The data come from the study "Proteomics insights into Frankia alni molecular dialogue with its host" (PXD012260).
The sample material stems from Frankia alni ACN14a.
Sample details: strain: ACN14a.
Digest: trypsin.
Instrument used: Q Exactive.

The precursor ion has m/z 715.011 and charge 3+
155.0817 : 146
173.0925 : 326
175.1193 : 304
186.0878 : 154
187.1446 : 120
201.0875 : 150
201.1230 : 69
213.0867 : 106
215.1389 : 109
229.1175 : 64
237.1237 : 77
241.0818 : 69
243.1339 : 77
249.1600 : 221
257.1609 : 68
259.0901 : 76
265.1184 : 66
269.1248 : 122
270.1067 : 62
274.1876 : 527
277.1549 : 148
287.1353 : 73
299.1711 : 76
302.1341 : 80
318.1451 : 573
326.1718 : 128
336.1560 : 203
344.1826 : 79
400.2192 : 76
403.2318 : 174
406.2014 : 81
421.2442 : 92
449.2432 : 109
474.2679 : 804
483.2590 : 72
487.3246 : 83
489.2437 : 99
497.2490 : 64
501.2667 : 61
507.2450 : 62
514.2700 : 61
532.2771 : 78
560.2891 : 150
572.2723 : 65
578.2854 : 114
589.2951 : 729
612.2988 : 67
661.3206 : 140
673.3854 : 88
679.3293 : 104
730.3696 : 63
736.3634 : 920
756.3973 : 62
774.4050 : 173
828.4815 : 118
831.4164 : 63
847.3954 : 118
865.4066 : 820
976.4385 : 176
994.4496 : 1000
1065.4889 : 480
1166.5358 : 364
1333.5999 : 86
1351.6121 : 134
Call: ATYLETLGQTAEEFDAEVR
Est. probability: 99%
Modified residues: none
Monoisotopic mass: 2142.0117 Da
Matched intensity: 88%
Cleavages seen: 16 of 18
Taxon: Frankia alni
Precursor neutral mass: 2142.011 Da
What each peak is: {"y8": 994.4496, "y6": 736.3634, "y7": 865.4066, "y4": 474.2679, "y5": 589.2951, "b3-18": 318.1451, "y2": 274.1876, "y9": 1065.4889, "y10": 1166.5358, "b2": 173.0925, "y1": 175.1193, "internal-YL-28": 249.1600, "b3": 336.1560, "y8-18": 976.4385, "y3": 403.2318, "b7-18": 774.4050, "internal-GQ": 186.0878, "internal-AE": 201.0875, "internal-YL": 277.1549, "b2-18": 155.0817, "b6-18": 661.3206, "y12": 1351.6121, "internal-LET-18": 326.1718, "internal-GQT-18": 269.1248, "internal-TL-28": 187.1446, "y7-18": 847.3954, "b5": 578.2854, "internal-TL": 215.1389, "b4": 449.2432, "b6": 679.3293, "a4": 421.2442, "y12-18": 1333.5999, "internal-YLE": 406.2014, "internal-TAE": 302.1341, "internal-LET": 344.1826, "internal-LE": 243.1339, "internal-TY-28": 237.1237, "internal-TLGQ": 400.2192, "internal-LGQ": 299.1711, "internal-GQT": 287.1353, "internal-EV-28": 201.1230, "y2-17": 257.1609, "internal-TY": 265.1184, "y5-17": 572.2723, "internal-EV": 229.1175, "internal-TYLE": 507.2450}